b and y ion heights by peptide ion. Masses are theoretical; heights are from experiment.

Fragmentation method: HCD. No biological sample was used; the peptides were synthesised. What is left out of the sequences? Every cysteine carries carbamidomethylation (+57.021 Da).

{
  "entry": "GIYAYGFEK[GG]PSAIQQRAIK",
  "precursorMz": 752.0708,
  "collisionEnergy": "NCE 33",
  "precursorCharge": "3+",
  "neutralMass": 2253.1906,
  "peak_mz": [147.113,171.113,260.197,334.176,405.213,487.335,556.333,572.277,615.394,625.298,677.402,741.923,743.452,815.457,843.968,856.536,925.500,927.573,961.018,1014.605,1042.550,1111.658,1143.547,1353.796,1482.839],
  "intensity": [0.090,0.130,0.030,0.360,0.140,0.050,0.120,0.080,0.070,0.030,0.190,0.070,0.180,0.090,0.200,0.070,0.120,0.060,0.060,0.080,0.050,1.000,0.090,0.050,0.050],
  "ann": ["y1","b2","y2","b3","b4","y4","y10(2+)","b9(2+)","y5","b6","y11(2+)","y12(2+)","y6","y13(2+)","y14(2+)","y7","y15(2+)","y8","y16(2+)","y9","y17(2+)","y10","b9","y11","y12"]
}

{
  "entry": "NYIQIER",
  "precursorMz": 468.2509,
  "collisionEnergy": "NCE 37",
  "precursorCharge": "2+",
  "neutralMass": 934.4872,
  "peak_mz": [175.119,278.114,304.162,391.198,417.246,545.304,658.388,821.452],
  "intensity": [0.550,0.190,0.160,0.080,0.290,0.850,1.000,0.060],
  "ann": ["y1","b2","y2","b3","y3","y4","y5","y6"]
}

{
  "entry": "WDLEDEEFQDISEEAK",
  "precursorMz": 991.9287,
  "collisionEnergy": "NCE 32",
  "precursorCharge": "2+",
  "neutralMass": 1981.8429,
  "peak_mz": [147.113,218.150,302.114,347.193,415.198,476.235,544.240,563.267,659.267,676.351,788.310,791.378,917.352,919.437,1066.505,1195.548,1324.590,1439.617,1568.660,1681.744,1796.771],
  "intensity": [0.120,0.280,1.000,0.120,0.230,0.170,0.100,0.730,0.030,0.310,0.040,0.360,0.050,0.240,0.470,0.270,0.180,0.300,0.140,0.110,0.070],
  "ann": ["y1","y2","b2","y3","b3","y4","b4","y5","b5","y6","b6","y7","b7","y8","y9","y10","y11","y12","y13","y14","y15"]
}

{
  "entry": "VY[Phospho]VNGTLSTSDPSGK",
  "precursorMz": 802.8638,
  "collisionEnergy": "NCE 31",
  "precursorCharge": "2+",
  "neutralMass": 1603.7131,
  "peak_mz": [147.113,204.134,291.166,343.105,388.219,442.174,503.246,556.217,590.278,613.238,691.326,714.286,778.358,827.370,891.442,992.490,1049.511,1163.554,1262.622,1505.652],
  "intensity": [0.010,0.030,0.040,1.000,0.660,0.280,0.050,0.080,0.100,0.030,0.130,0.020,0.370,0.010,0.220,0.120,0.320,0.350,0.280,0.010],
  "ann": ["y1","y2","y3","b2","y4","b3","y5","b4","y6","b5","y7","b6","y8","b7","y9","y10","y11","y12","y13","y14"]
}

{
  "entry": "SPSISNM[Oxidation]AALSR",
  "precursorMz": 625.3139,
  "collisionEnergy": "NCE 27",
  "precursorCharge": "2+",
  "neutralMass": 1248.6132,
  "peak_mz": [175.119,185.092,262.151,272.124,375.235,385.208,389.697,433.213,446.272,472.240,489.755,517.309,533.271,581.798,586.283,664.345,733.319,778.388,804.356,865.420,875.393,978.504,988.477,1065.536],
  "intensity": [0.050,0.270,0.170,0.270,0.130,0.130,0.020,0.070,0.120,0.070,0.070,0.170,0.090,0.400,0.020,0.120,0.030,0.250,0.020,1.000,0.030,0.220,0.030,0.310],
  "ann": ["y1","b2","y2","b3","y3","b4","y7(2+)","y8(2+)","y4","b5","y9(2+)","y5","y10(2+)","y11(2+)","b6","y6","b7","y7","b8","y8","b9","y9","b10","y10"]
}